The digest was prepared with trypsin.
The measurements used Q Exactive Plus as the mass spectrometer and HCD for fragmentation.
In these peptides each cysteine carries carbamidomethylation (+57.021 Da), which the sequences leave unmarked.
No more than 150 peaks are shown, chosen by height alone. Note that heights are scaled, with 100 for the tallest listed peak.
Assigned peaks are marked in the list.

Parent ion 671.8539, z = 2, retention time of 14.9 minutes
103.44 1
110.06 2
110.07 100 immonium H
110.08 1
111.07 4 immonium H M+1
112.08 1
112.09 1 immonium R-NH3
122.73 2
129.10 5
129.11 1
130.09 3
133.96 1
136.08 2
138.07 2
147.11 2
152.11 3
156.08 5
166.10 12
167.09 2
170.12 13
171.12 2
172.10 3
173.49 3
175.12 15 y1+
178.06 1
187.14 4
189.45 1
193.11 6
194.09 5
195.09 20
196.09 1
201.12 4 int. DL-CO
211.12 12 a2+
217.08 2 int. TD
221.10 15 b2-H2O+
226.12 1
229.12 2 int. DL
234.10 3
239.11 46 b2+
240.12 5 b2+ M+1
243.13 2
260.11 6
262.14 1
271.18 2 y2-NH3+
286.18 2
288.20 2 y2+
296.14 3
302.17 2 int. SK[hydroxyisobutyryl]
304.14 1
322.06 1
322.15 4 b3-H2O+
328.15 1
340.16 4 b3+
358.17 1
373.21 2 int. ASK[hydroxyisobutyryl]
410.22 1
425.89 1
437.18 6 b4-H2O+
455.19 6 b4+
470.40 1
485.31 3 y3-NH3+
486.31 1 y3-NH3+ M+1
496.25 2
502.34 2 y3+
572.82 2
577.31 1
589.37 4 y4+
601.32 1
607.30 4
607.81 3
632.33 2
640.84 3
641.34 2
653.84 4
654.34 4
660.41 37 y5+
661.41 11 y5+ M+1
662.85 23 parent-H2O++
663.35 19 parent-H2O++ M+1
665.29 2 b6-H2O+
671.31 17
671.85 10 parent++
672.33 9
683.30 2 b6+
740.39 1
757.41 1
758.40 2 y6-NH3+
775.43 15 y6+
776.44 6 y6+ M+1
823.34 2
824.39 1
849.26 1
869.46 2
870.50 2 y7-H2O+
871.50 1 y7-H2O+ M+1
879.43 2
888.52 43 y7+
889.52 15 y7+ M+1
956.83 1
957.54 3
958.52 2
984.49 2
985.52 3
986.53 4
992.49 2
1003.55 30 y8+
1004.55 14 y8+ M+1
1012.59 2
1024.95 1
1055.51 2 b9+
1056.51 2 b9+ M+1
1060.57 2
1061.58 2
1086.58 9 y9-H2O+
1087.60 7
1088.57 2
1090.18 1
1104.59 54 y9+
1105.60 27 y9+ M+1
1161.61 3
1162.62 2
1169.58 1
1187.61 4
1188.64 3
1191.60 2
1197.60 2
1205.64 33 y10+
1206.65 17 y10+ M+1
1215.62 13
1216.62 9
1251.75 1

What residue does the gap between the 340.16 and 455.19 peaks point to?
Observed 115.03, residue mass 115.03, matched to aspartate (D).

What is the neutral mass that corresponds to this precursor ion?
That works out to 1341.693 Da: (m/z − 1.00728) × 2.

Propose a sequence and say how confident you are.
HTTDLDASK[hydroxyisobutyryl]IR
P(correct): 90%

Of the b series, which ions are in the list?
b2, b3, b4, b6 and b9.

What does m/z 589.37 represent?
m/z 589.37 is identified as y4+, representing the last 4 residues (SKIR), charge 1+.

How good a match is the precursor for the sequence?
Theoretical m/z 671.8517; mass error +3.3 ppm.